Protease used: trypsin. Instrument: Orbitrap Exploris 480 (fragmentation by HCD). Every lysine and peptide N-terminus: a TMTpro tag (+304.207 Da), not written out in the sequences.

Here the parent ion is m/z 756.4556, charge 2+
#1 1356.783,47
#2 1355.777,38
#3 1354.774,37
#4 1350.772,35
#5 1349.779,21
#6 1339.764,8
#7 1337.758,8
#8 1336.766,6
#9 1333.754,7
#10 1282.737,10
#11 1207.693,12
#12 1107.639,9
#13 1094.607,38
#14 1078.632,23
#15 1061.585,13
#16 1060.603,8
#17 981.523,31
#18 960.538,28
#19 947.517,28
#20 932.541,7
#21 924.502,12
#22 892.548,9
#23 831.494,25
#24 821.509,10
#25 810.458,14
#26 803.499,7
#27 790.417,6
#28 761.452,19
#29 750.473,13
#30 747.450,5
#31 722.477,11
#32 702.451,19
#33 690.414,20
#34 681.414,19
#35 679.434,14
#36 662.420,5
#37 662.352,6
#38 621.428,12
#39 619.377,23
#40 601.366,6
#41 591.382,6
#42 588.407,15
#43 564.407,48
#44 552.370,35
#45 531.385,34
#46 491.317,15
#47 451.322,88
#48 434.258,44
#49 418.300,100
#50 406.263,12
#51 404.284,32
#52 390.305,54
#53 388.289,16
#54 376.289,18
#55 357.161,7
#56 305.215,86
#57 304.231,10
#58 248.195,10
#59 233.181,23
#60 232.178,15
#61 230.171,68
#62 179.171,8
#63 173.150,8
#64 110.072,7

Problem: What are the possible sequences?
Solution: ILGNEETK 99%

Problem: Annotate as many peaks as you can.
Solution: 305.22 [cleaved tag], 390.31 [a1], 418.30 [b1], 451.32 [y1], 531.39 [b2], 552.37 [y2], 588.41 [b3], 681.41 [y3], 702.45 [b4], 747.45 [precursor-18^2+], 803.50 [a5], 810.46 [y4], 831.49 [b5], 924.50 [y5], 932.54 [a6], 960.54 [b6], 981.52 [y6], 1061.59 [b7], 1094.61 [y7]
Apparently also in the isolation window: VSQAAADLK [z=2] - 491.32 [b2], 564.41 [y2], 619.38 [b3], 679.43 [y3], 690.41 [b4], 750.47 [y4], 761.45 [b5], 821.51 [y5], 892.55 [y6], 947.52 [b7], 1060.60 [b8], 1107.64 [y8]